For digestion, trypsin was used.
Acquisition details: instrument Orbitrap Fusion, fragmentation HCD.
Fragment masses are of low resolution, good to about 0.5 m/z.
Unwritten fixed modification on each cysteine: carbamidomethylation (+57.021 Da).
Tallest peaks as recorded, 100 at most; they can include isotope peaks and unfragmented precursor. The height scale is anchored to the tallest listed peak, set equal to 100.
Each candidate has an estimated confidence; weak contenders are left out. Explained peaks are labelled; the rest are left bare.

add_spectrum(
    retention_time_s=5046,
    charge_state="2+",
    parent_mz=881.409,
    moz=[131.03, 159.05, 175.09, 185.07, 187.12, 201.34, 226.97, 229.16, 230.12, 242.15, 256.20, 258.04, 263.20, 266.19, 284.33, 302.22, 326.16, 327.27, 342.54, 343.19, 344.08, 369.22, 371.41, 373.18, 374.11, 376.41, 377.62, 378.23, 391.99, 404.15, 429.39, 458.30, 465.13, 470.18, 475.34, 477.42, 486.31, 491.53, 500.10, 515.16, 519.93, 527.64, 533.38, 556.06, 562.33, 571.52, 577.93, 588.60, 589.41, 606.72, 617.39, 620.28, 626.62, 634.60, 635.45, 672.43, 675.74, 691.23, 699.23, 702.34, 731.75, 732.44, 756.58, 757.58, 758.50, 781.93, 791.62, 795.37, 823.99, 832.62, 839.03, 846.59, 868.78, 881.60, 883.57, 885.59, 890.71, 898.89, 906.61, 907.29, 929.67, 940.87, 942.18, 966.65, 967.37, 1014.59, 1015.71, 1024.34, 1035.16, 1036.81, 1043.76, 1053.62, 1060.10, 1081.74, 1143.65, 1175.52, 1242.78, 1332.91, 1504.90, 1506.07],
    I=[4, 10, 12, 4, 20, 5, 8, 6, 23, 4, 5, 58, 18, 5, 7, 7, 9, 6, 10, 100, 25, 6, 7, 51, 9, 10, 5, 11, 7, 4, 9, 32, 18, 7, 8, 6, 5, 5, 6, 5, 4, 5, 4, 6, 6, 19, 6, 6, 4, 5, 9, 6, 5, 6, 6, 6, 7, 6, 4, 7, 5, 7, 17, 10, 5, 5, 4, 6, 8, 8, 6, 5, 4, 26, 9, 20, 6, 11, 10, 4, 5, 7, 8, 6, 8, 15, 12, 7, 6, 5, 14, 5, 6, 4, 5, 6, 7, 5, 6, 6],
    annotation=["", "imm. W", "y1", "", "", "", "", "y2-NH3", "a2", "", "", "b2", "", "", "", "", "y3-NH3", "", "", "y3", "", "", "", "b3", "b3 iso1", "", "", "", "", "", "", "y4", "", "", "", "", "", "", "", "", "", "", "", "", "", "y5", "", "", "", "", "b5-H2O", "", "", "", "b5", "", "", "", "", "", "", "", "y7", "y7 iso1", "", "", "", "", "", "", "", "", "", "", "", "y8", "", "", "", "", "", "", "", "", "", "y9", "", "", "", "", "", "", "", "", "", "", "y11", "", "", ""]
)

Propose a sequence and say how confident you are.
AWDFDLEEGQLDPAR [0.99]